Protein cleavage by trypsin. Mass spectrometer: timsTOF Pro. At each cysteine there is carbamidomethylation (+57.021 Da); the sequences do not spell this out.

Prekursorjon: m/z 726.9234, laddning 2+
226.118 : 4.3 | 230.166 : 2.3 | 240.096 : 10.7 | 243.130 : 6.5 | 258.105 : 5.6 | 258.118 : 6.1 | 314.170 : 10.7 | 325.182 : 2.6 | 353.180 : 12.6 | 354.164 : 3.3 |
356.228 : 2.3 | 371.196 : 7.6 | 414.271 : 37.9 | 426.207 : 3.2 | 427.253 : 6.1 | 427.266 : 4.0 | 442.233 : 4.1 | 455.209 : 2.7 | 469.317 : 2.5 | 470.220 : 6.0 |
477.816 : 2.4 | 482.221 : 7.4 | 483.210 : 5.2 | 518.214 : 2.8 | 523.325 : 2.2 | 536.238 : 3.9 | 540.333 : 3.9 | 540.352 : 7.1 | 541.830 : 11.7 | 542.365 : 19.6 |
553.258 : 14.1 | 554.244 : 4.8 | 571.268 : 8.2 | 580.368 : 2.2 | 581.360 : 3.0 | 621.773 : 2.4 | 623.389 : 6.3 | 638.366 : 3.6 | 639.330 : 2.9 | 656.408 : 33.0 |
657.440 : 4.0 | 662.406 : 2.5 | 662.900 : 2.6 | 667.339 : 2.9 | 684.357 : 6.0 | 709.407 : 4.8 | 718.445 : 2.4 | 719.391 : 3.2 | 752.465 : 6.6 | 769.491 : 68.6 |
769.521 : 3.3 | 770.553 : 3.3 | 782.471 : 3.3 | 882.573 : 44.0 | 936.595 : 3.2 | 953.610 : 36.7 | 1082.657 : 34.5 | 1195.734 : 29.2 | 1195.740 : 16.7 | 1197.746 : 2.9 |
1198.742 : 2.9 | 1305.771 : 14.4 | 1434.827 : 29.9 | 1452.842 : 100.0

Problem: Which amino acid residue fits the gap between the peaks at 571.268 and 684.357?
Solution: Gap: 113.089 | Match: leucine or isoleucine (L/I) | Residue mass: 113.084

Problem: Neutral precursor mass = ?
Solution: Result 1451.832 Da; calc: (m/z − 1.00728) × 2.

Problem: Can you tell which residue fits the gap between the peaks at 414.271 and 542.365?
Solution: They sit 128.094 apart, and that matches lysine (K) (residue mass 128.095).

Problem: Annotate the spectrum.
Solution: 414.271 is y4, 542.365 is y5, 656.408 is y6, 769.491 is y7, 882.573 is y8, 953.610 is y9, 1082.657 is y10, 541.830 is y10²⁺, 1195.740 is y11, 662.406 is y12²⁺, 258.105 is b2, 371.196 is b3, 571.268 is b5, 684.357 is b6, 752.465 is y7-NH3, 936.595 is y9-NH3, 1305.771 is y12-H2O, 240.096 is b2-H2O, 353.180 is b3-H2O, 354.164 is b3-NH3, 482.221 is b4-H2O, 483.210 is b4-NH3, 553.258 is b5-H2O, 554.244 is b5-NH3, 667.339 is b6-NH3, 1452.842 is p, 314.170 is int. IEA, 356.228 is int. LNK, 427.253 is int. IEAI

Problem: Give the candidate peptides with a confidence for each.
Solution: EQIEAILNKPGLK, confident, 99%

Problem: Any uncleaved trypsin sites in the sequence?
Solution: Zero.